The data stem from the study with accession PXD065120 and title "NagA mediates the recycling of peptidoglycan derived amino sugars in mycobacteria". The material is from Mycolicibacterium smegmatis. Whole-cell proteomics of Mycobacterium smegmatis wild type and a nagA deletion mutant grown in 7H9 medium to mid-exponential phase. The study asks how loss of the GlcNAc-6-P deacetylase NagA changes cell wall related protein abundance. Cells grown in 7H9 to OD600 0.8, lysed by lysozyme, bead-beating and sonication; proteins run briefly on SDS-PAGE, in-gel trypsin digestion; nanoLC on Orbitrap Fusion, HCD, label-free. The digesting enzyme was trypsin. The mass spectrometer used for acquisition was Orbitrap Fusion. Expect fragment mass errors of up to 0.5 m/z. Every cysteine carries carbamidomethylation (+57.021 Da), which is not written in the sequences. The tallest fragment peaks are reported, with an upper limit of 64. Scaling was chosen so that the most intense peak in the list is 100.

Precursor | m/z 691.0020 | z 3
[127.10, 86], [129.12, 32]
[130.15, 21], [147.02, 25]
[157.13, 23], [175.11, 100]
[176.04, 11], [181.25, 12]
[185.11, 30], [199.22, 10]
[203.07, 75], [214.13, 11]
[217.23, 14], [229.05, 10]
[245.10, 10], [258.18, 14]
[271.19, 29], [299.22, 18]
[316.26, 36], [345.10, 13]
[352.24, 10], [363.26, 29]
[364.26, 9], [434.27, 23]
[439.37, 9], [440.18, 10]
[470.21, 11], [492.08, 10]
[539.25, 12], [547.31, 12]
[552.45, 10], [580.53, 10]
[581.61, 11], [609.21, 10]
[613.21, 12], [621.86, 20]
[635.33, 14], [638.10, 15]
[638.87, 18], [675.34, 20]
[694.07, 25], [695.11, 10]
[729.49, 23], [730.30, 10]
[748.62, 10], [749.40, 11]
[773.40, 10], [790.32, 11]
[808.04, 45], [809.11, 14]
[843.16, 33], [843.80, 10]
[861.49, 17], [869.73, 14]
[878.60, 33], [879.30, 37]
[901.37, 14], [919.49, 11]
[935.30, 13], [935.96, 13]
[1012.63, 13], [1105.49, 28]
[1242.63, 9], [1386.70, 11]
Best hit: AMIAAGVAGSHWEDQLASEK
Confidence: 0.99
PTMs: none
Mass error: +0.1 ppm
Share of listed intensity explained: 52%
Backbone bonds with an ion: 14 of 19
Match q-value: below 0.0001
Protein match: Isocitrate lyase (icl, I7G4E1)
Fragment matches: 129.12 is y1-H2O, 147.02 is y1, 175.11 is a2, 185.11 is b2-H2O, 203.07 is b2, 258.18 is y2-H2O or b6++, 316.26 is b3, 345.10 is y3-H2O, 363.26 is y3, 364.26 is y3 M+1, 434.27 is y4, 440.18 is b5-H2O, 547.31 is y5, 621.86 is y10++, 675.34 is y6, 694.07 is y12++, 729.49 is y13++, 773.40 is y7-NH3, 790.32 is y7, 843.16 is y16++, 878.60 is y17++, 901.37 is y8-H2O, 919.49 is y8, 935.30 is y18++, 1105.49 is y9, 1242.63 is y10, 1386.70 is y12